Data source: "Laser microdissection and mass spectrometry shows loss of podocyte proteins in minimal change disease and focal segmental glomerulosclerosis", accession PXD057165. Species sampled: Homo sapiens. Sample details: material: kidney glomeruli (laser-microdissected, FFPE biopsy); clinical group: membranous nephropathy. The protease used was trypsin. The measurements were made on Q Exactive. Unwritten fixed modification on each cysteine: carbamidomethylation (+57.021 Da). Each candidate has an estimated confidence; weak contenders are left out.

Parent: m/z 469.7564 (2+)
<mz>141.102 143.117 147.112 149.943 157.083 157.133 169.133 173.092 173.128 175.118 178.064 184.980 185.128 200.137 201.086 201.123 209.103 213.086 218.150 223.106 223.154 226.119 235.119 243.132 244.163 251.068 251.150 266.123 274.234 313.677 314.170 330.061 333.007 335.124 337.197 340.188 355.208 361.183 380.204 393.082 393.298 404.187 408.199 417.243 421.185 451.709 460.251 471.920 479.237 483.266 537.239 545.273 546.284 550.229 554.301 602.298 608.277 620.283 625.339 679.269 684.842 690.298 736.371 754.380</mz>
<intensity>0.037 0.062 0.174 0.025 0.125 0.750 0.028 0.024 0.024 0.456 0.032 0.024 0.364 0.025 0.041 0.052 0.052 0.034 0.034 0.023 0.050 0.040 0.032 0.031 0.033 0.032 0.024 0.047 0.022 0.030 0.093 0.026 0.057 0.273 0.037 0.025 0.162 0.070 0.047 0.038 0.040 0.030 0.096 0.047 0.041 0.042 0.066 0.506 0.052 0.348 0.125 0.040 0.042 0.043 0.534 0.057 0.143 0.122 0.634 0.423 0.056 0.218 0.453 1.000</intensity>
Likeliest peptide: LAEAHAQAK
Match confidence: high
Modified residues: none | Elemental formula: C40H67N13O13 | Precursor mass error: +0.1 ppm | Matched intensity: 51% | Bond coverage: 6 of 8 | Protein match: Plectin (PLEC, Q15149) | Residues: 1512-1520 | Organism: Homo sapiens | Precursor neutral mass: 937.498 Da | Order not shown by the fragments: L1-A2, A6-Q7
Explained peaks:
754.38  y7
157.13  a2
625.34  y6
554.30  y5
736.37  y7-18
185.13  b2
147.11  y1
408.20  internal AHAQ
314.17  b3
361.18  b7^2
201.12  y2-17
209.10  internal AH
417.24  y4
201.09  internal AE
218.15  y2
200.14  y2-18
173.09  internal AE-28